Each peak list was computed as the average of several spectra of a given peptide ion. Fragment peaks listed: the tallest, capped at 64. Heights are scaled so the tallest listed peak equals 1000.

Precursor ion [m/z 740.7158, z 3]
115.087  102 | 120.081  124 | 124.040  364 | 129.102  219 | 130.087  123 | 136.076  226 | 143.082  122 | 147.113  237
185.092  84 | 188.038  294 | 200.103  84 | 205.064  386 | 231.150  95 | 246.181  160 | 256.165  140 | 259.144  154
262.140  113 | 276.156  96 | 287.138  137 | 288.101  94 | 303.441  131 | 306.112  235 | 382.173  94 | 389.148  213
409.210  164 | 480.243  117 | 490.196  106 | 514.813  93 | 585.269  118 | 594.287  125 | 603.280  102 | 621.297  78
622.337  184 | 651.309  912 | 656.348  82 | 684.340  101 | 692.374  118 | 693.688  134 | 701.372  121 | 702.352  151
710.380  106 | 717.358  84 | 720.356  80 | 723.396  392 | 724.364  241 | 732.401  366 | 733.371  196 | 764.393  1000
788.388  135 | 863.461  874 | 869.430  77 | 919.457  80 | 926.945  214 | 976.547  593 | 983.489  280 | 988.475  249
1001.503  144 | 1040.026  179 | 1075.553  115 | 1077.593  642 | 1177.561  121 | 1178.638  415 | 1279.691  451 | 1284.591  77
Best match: Q[Gln->pyro-Glu]GQQALKGM[Oxidation]TTTLVLGNAFDK
Est. probability: 0.99
Not ruled out: none found
Mods: cyclisation to pyroglutamate on Q1 and oxidation on M9
Formula: C96H158N26O32S
Calculated mass: 2219.1256 Da
Order taken from the database: Q1-M9
Labelled peaks:
y1 +K 147.113
y2 +D 262.140
y3 +F 409.210
y4 +A 480.243
y5 +N 594.287
y6 +G 651.309
y7 +L 764.393
y8 +V 863.461
y9 +L 976.547
y10 +T 1077.593
y11 +T 1178.638
y12 +T 1279.691
y1-H2O 129.102
y1-NH3 130.087
y14-H2O 2+ 733.371
int(QA) 200.103
int(GM[Oxidation]) 205.064
int(GM[Oxidation]T-H2O) 288.101
int(GM[Oxidation]T) 306.112
immonium F 120.081

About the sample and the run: Sample: Escherichia coli. Acquired with HCD fragmentation.